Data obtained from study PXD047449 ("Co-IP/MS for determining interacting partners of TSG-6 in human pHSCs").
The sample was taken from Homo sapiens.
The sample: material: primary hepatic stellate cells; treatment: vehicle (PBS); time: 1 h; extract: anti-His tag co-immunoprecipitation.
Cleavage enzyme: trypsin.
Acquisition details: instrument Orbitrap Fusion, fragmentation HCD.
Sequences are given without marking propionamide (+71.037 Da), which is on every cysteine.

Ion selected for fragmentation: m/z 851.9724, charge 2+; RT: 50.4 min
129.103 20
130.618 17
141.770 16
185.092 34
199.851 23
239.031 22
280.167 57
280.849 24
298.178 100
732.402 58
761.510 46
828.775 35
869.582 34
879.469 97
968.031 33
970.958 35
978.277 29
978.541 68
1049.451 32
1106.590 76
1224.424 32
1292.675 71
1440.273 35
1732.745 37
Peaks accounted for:
ion	m/z
b2	185.092
b3-H2O	280.167
b3	298.178
y8	732.402
y9	879.469
y10	978.541
y11	1106.590
y12	1292.675
Best hit: PSLLWQVFGSATGLAR, 90%
Modified residues: none
Chemical formula: C79H123N21O21
Calculated monoisotopic mass: 1701.9202 Da
Intensity explained: 54%
Cleavages seen: 7 of 15
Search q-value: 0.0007
From protein: Voltage-dependent calcium channel subunit alpha-2/delta-1 (CACNA2D1, P54289)
Precursor neutral mass: 1701.930 Da
Stretches of unproven order: P1-S2, G9-R16